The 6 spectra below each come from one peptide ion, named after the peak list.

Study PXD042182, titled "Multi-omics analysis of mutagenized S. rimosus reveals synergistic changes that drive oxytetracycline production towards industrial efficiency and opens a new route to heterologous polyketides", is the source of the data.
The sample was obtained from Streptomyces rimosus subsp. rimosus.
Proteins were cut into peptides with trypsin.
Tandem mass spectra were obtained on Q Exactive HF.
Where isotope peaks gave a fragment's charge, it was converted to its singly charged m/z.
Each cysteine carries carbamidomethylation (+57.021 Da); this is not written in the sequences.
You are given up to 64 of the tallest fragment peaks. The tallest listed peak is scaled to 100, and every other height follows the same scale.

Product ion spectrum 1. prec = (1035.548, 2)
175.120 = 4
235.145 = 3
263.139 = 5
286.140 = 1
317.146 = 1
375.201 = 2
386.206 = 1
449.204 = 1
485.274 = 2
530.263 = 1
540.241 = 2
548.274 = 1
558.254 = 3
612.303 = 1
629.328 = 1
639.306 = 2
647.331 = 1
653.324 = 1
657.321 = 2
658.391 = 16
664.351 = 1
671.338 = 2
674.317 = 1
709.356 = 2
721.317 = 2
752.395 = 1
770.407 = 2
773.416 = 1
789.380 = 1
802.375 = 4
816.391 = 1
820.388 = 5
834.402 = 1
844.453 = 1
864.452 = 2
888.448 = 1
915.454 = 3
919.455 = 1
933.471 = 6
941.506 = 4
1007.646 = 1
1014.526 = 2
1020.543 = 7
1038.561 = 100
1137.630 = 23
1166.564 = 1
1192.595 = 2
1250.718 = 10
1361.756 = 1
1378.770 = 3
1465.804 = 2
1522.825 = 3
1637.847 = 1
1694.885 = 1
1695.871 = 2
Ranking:
  VYLGDGSQIVPPADGLIAER 99%
Share of listed intensity explained: 85% | Taxon: Streptomyces rimosus
Fragment matches:
175.120 = 4 y1
235.145 = 3 a2
263.139 = 5 b2
286.140 = 1 internal LGD
317.146 = 1 unknown
375.201 = 2 y3
386.206 = 1 internal GSQI
449.204 = 1 internal YLGD
485.274 = 2 unknown
530.263 = 1 b5-H2O
540.241 = 2 unknown
548.274 = 1 b5
558.254 = 3 unknown
612.303 = 1 unknown
629.328 = 1 unknown
639.306 = 2 unknown
647.331 = 1 unknown
653.324 = 1 unknown
657.321 = 2 unknown
658.391 = 16 y6
664.351 = 1 unknown
671.338 = 2 unknown
674.317 = 1 b7-H2O
709.356 = 2 unknown
721.317 = 2 unknown
752.395 = 1 unknown
770.407 = 2 unknown
773.416 = 1 y7
789.380 = 1 unknown
802.375 = 4 b8-H2O
816.391 = 1 unknown
820.388 = 5 b8
834.402 = 1 unknown
844.453 = 1 y8
864.452 = 2 unknown
888.448 = 1 unknown
915.454 = 3 b9-H2O
919.455 = 1 unknown
933.471 = 6 b9
941.506 = 4 y9
1007.646 = 1 unknown
1014.526 = 2 b10-H2O
1020.543 = 7 y10-H2O
1038.561 = 100 y10
1137.630 = 23 y11
1166.564 = 1 unknown
1192.595 = 2 unknown
1250.718 = 10 y12
1361.756 = 1 y13-NH3
1378.770 = 3 y13
1465.804 = 2 y14
1522.825 = 3 y15
1637.847 = 1 y16
1694.885 = 1 y17
1695.871 = 2 unknown

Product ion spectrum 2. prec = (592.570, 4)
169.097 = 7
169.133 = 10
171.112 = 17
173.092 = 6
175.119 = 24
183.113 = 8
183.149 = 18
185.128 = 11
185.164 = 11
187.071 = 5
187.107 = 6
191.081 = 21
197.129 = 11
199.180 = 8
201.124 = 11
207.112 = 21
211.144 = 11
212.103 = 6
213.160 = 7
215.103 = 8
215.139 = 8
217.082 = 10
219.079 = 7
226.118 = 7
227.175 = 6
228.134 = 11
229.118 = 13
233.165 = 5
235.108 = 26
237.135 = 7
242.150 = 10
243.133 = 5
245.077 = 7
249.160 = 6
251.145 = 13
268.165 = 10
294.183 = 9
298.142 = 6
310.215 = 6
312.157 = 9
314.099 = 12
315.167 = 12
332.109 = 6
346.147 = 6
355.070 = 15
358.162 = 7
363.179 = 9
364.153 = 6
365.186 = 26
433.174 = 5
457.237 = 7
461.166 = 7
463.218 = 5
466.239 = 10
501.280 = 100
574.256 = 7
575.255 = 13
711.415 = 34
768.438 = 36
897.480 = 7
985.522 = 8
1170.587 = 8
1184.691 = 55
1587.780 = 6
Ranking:
  GLSMVDAVVLLVDASEGPLPQTR 90%
Share of listed intensity explained: 31% | Taxon: Streptomyces rimosus
Fragment matches:
169.097 = 7 unknown
169.133 = 10 unknown
171.112 = 17 b2
173.092 = 6 unknown
175.119 = 24 y1
183.113 = 8 unknown
183.149 = 18 unknown
185.128 = 11 unknown
185.164 = 11 unknown
187.071 = 5 unknown
187.107 = 6 unknown
191.081 = 21 unknown
197.129 = 11 unknown
199.180 = 8 unknown
201.124 = 11 unknown
207.112 = 21 unknown
211.144 = 11 unknown
212.103 = 6 unknown
213.160 = 7 unknown
215.103 = 8 unknown
215.139 = 8 unknown
217.082 = 10 unknown
219.079 = 7 unknown
226.118 = 7 unknown
227.175 = 6 unknown
228.134 = 11 unknown
229.118 = 13 unknown
233.165 = 5 unknown
235.108 = 26 unknown
237.135 = 7 unknown
242.150 = 10 unknown
243.133 = 5 unknown
245.077 = 7 unknown
249.160 = 6 unknown
251.145 = 13 y4^2+
268.165 = 10 internal GPL
294.183 = 9 unknown
298.142 = 6 unknown
310.215 = 6 unknown
312.157 = 9 unknown
314.099 = 12 unknown
315.167 = 12 unknown
332.109 = 6 unknown
346.147 = 6 unknown
355.070 = 15 unknown
358.162 = 7 unknown
363.179 = 9 unknown
364.153 = 6 unknown
365.186 = 26 unknown
433.174 = 5 internal SMVD
457.237 = 7 unknown
461.166 = 7 unknown
463.218 = 5 unknown
466.239 = 10 unknown
501.280 = 100 y4
574.256 = 7 unknown
575.255 = 13 unknown
711.415 = 34 y6
768.438 = 36 y7
897.480 = 7 y8
985.522 = 8 unknown
1170.587 = 8 y11
1184.691 = 55 unknown
1587.780 = 6 unknown

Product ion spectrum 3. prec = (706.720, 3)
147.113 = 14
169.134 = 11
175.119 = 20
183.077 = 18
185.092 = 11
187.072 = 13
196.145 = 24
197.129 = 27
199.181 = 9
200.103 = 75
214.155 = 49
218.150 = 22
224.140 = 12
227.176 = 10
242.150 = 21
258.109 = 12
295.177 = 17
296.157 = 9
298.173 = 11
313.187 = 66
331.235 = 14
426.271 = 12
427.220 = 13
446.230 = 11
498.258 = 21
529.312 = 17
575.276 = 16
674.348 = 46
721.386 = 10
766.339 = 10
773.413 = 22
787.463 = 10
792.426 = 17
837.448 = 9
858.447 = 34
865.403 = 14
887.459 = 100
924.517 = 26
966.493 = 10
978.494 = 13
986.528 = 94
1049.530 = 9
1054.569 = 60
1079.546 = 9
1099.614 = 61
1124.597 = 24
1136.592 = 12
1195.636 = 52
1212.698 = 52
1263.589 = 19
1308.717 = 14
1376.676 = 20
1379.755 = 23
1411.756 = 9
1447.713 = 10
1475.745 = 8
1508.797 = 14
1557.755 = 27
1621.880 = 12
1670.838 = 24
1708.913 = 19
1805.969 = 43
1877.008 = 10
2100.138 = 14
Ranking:
  QIAPSLEAIAAEHDEIVIAK 99%
Share of listed intensity explained: 45% | Taxon: Streptomyces rimosus
Fragment matches:
147.113 = 14 y1
169.134 = 11 unknown
175.119 = 20 unknown
183.077 = 18 unknown
185.092 = 11 internal PS
187.072 = 13 unknown
196.145 = 24 unknown
197.129 = 27 unknown
199.181 = 9 unknown
200.103 = 75 unknown
214.155 = 49 a2
218.150 = 22 y2
224.140 = 12 b2-H2O
227.176 = 10 unknown
242.150 = 21 b2
258.109 = 12 unknown
295.177 = 17 b3-H2O
296.157 = 9 b3-NH3
298.173 = 11 unknown
313.187 = 66 b3
331.235 = 14 y3
426.271 = 12 unknown
427.220 = 13 internal PSLE
446.230 = 11 unknown
498.258 = 21 internal PSLEA
529.312 = 17 unknown
575.276 = 16 unknown
674.348 = 46 unknown
721.386 = 10 b7-H2O
766.339 = 10 unknown
773.413 = 22 unknown
787.463 = 10 y7
792.426 = 17 b8-H2O
837.448 = 9 unknown
858.447 = 34 unknown
865.403 = 14 unknown
887.459 = 100 unknown
924.517 = 26 y8
966.493 = 10 unknown
978.494 = 13 unknown
986.528 = 94 b19^2+
1049.530 = 9 unknown
1054.569 = 60 unknown
1079.546 = 9 unknown
1099.614 = 61 unknown
1124.597 = 24 y10
1136.592 = 12 unknown
1195.636 = 52 y11
1212.698 = 52 unknown
1263.589 = 19 unknown
1308.717 = 14 y12
1376.676 = 20 unknown
1379.755 = 23 y13
1411.756 = 9 unknown
1447.713 = 10 unknown
1475.745 = 8 unknown
1508.797 = 14 y14
1557.755 = 27 b15-H2O
1621.880 = 12 y15
1670.838 = 24 b16-H2O
1708.913 = 19 y16
1805.969 = 43 y17
1877.008 = 10 y18
2100.138 = 14 unknown

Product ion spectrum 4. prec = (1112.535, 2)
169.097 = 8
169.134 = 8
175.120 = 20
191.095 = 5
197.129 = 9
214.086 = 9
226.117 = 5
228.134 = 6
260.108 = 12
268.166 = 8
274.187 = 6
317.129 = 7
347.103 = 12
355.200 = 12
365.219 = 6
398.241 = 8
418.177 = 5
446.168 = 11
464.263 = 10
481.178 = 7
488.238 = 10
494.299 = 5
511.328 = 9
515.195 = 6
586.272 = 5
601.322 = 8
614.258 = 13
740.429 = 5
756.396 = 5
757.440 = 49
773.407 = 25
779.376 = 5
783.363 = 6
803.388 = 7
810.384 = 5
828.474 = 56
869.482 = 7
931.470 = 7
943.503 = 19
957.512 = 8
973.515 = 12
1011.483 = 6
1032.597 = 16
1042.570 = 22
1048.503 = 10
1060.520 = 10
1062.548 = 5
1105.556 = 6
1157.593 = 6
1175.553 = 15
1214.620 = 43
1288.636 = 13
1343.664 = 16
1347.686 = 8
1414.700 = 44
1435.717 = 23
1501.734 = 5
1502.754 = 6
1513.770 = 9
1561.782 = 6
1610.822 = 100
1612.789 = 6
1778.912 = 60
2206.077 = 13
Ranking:
  VCGEPAPVAEGDVDAPPVAAFR 99%
Share of listed intensity explained: 62% | Taxon: Streptomyces rimosus
Fragment matches:
169.097 = 8 internal PA
169.134 = 8 internal PV-CO
175.120 = 20 y1
191.095 = 5 unknown
197.129 = 9 internal PV
214.086 = 9 unknown
226.117 = 5 unknown
228.134 = 6 unknown
260.108 = 12 b2
268.166 = 8 internal APV
274.187 = 6 unknown
317.129 = 7 b3
347.103 = 12 internal CGE
355.200 = 12 unknown
365.219 = 6 internal PAPV
398.241 = 8 unknown
418.177 = 5 a4
446.168 = 11 b4
464.263 = 10 y4
481.178 = 7 unknown
488.238 = 10 unknown
494.299 = 5 unknown
511.328 = 9 unknown
515.195 = 6 unknown
586.272 = 5 unknown
601.322 = 8 unknown
614.258 = 13 b6
740.429 = 5 unknown
756.396 = 5 unknown
757.440 = 49 y7
773.407 = 25 unknown
779.376 = 5 unknown
783.363 = 6 unknown
803.388 = 7 unknown
810.384 = 5 b8
828.474 = 56 y8
869.482 = 7 unknown
931.470 = 7 unknown
943.503 = 19 y9
957.512 = 8 unknown
973.515 = 12 unknown
1011.483 = 6 unknown
1032.597 = 16 unknown
1042.570 = 22 y10
1048.503 = 10 unknown
1060.520 = 10 unknown
1062.548 = 5 unknown
1105.556 = 6 unknown
1157.593 = 6 y11
1175.553 = 15 unknown
1214.620 = 43 y12
1288.636 = 13 unknown
1343.664 = 16 y13
1347.686 = 8 unknown
1414.700 = 44 y14
1435.717 = 23 unknown
1501.734 = 5 unknown
1502.754 = 6 unknown
1513.770 = 9 y15
1561.782 = 6 unknown
1610.822 = 100 y16
1612.789 = 6 unknown
1778.912 = 60 y18
2206.077 = 13 unknown

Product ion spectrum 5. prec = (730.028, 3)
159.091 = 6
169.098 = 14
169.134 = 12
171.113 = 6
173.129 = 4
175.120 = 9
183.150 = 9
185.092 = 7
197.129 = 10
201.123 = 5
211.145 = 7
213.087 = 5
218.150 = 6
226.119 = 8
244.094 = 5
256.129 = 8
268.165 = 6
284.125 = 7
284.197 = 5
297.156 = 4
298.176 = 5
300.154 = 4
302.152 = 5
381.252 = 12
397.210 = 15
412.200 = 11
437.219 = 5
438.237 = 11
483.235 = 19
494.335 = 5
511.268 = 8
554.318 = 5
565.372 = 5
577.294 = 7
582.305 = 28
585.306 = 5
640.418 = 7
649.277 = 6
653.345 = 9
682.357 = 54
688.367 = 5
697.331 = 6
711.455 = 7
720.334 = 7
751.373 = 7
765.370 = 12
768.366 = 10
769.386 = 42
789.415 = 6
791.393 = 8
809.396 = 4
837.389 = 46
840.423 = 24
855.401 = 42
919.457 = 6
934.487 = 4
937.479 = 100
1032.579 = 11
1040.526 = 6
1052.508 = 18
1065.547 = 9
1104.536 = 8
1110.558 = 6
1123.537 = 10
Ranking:
  APQWVADSPLADPASPFGYAK 99%
Share of listed intensity explained: 76% | Taxon: Streptomyces rimosus
Fragment matches:
159.091 = 6 immonium W
169.098 = 14 b2
169.134 = 12 unknown
171.113 = 6 internal VA
173.129 = 4 unknown
175.120 = 9 unknown
183.150 = 9 internal PL-CO
185.092 = 7 internal SP
197.129 = 10 unknown
201.123 = 5 y2-NH3
211.145 = 7 internal PL
213.087 = 5 internal DP
218.150 = 6 y2
226.119 = 8 internal PQ
244.094 = 5 unknown
256.129 = 8 internal PAS
268.165 = 6 unknown
284.125 = 7 internal ADP
284.197 = 5 unknown
297.156 = 4 b3
298.176 = 5 internal SPL
300.154 = 4 internal LAD
302.152 = 5 internal PFG
381.252 = 12 unknown
397.210 = 15 internal PLAD
412.200 = 11 y8-NH3^2+
437.219 = 5 unknown
438.237 = 11 y4
483.235 = 19 b4
494.335 = 5 unknown
511.268 = 8 internal PQWV
554.318 = 5 unknown
565.372 = 5 unknown
577.294 = 7 unknown
582.305 = 28 b5
585.306 = 5 y5
640.418 = 7 unknown
649.277 = 6 unknown
653.345 = 9 b6
682.357 = 54 y6
688.367 = 5 unknown
697.331 = 6 internal PQWVAD
711.455 = 7 unknown
720.334 = 7 unknown
751.373 = 7 y7-H2O
765.370 = 12 unknown
768.366 = 10 b7
769.386 = 42 y7
789.415 = 6 unknown
791.393 = 8 unknown
809.396 = 4 unknown
837.389 = 46 b8-H2O
840.423 = 24 y8
855.401 = 42 b8
919.457 = 6 y9-H2O
934.487 = 4 unknown
937.479 = 100 y9
1032.579 = 11 unknown
1040.526 = 6 unknown
1052.508 = 18 y10
1065.547 = 9 b10
1104.536 = 8 unknown
1110.558 = 6 unknown
1123.537 = 10 y11

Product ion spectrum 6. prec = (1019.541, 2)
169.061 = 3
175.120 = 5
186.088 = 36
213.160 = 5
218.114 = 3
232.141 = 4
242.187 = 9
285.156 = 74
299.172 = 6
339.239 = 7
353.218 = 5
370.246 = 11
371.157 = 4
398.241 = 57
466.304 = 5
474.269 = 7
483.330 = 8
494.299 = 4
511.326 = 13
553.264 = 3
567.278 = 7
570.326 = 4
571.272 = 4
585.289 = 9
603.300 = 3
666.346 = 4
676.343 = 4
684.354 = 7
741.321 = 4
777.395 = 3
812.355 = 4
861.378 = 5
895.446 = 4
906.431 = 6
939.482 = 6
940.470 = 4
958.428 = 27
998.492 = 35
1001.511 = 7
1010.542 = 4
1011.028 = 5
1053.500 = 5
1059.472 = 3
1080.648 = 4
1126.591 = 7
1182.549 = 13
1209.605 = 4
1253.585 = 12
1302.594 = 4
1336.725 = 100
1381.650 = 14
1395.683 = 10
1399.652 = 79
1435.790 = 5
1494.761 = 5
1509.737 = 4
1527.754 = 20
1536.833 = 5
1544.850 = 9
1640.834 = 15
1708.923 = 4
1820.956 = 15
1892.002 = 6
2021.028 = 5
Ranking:
  ITDATTVPLKPTGGPDLEGR 90%
Share of listed intensity explained: 27% | Taxon: Streptomyces rimosus
Fragment matches:
169.061 = 3 unknown
175.120 = 5 y1
186.088 = 36 unknown
213.160 = 5 unknown
218.114 = 3 unknown
232.141 = 4 y2
242.187 = 9 unknown
285.156 = 74 unknown
299.172 = 6 unknown
339.239 = 7 internal PLK
353.218 = 5 unknown
370.246 = 11 unknown
371.157 = 4 unknown
398.241 = 57 unknown
466.304 = 5 unknown
474.269 = 7 y4
483.330 = 8 unknown
494.299 = 4 unknown
511.326 = 13 unknown
553.264 = 3 unknown
567.278 = 7 unknown
570.326 = 4 unknown
571.272 = 4 unknown
585.289 = 9 b6-H2O
603.300 = 3 b6
666.346 = 4 unknown
676.343 = 4 unknown
684.354 = 7 b7-H2O
741.321 = 4 unknown
777.395 = 3 unknown
812.355 = 4 unknown
861.378 = 5 unknown
895.446 = 4 unknown
906.431 = 6 unknown
939.482 = 6 unknown
940.470 = 4 unknown
958.428 = 27 unknown
998.492 = 35 y10
1001.511 = 7 unknown
1010.542 = 4 precursor-H2O^2+
1011.028 = 5 precursor-NH3^2+
1053.500 = 5 unknown
1059.472 = 3 unknown
1080.648 = 4 unknown
1126.591 = 7 y11
1182.549 = 13 unknown
1209.605 = 4 unknown
1253.585 = 12 unknown
1302.594 = 4 unknown
1336.725 = 100 y13
1381.650 = 14 unknown
1395.683 = 10 unknown
1399.652 = 79 unknown
1435.790 = 5 y14
1494.761 = 5 unknown
1509.737 = 4 unknown
1527.754 = 20 unknown
1536.833 = 5 y15
1544.850 = 9 unknown
1640.834 = 15 unknown
1708.923 = 4 y17
1820.956 = 15 unknown
1892.002 = 6 unknown
2021.028 = 5 unknown